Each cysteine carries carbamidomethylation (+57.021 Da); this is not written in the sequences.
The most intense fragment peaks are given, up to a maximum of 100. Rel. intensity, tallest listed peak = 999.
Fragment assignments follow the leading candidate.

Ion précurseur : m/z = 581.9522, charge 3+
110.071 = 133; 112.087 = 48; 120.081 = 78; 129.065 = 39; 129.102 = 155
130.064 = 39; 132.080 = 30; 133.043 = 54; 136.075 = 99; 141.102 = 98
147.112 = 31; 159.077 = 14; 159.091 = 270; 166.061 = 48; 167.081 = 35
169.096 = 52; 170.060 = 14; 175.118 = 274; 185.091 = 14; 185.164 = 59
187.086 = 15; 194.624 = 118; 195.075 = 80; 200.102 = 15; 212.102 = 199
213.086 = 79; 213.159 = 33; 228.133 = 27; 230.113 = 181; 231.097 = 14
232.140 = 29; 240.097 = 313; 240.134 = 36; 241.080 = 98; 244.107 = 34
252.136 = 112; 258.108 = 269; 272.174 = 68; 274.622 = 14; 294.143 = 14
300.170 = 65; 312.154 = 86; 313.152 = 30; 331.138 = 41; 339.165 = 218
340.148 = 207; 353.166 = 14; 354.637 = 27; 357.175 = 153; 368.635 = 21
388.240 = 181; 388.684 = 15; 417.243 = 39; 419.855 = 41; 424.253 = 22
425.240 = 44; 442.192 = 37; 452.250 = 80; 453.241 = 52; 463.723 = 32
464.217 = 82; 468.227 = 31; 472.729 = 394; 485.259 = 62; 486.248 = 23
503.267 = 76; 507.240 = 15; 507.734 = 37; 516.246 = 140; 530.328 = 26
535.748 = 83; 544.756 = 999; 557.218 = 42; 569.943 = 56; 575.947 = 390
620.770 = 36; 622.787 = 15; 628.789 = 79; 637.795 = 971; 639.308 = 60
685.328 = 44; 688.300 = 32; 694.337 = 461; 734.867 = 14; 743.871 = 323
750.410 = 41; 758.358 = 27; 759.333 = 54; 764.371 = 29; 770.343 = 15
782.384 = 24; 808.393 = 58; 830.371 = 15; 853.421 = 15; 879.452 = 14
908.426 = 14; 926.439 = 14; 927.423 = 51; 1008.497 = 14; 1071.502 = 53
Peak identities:
- y1 +R, 175.118
- y3 +GR, 388.240
- y3^2, 194.624
- y4 +D, 503.267
- y4^2, 252.136
- y6^2 +SD, 353.166
- y7^2 +A, 388.684
- y9^2 +PA, 472.729
- y10^2 +S, 516.246
- y11^2 +G, 544.756
- y12^2 +W, 637.795
- y13^2 +L, 694.337
- y14^2 +V, 743.871
- y15^2 +E, 808.393
- b2 +QE, 258.108
- b3 +V, 357.175
- y4-H2O, 485.259
- y6-NH3, 688.300
- y7-H2O, 758.358
- y7-NH3, 759.333
- y8-NH3, 830.371
- y9-H2O, 926.439
- y9-NH3, 927.423
- y9-H2O^2, 463.723
- y9-NH3^2, 464.217
- y10-H2O^2, 507.240
- y10-NH3^2, 507.734
- y11-H2O^2, 535.748
- y12-H2O^2, 628.789
- y13-H2O^2, 685.328
- y14-H2O^2, 734.867
- b2-H2O, 240.097
- b2-NH3, 241.080
- b3-H2O, 339.165
- b3-NH3, 340.148
- b4-H2O, 452.250
- b5-NH3, 639.308
- b7-H2O, 782.384
- a2, 230.113
- p-H2O^3, 575.947
- internal-PA-CO, 141.102
- internal-AS, 159.077
- internal-SP-H2O, 167.081
- internal-PA, 169.096
- internal-SP, 185.091
- internal-VL-CO, 185.164
- internal-VL, 213.159
- internal-PAA, 240.134
- internal-WG, 244.107
- internal-LW-CO, 272.174
- internal-LW, 300.170
- internal-GSPA, 313.152
- internal-WGS, 331.138
- internal-PAASD, 442.192
- internal-PAASDD, 557.218
- imm R-NH3, 112.087
- imm W, 159.091
Candidate peptides:
#1 QEVLWGSPAASDDGRR - 0.99
Calculated monoisotopic mass: 1742.8336 Da
Matched intensity: 80%
Cleavages seen: 12 of 15
Protein's organism: Homo sapiens
Order not shown by the fragments: P8-A9, S11-D12, G14-R15

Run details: The sample derives from Homo sapiens. Peptides were fragmented with HCD.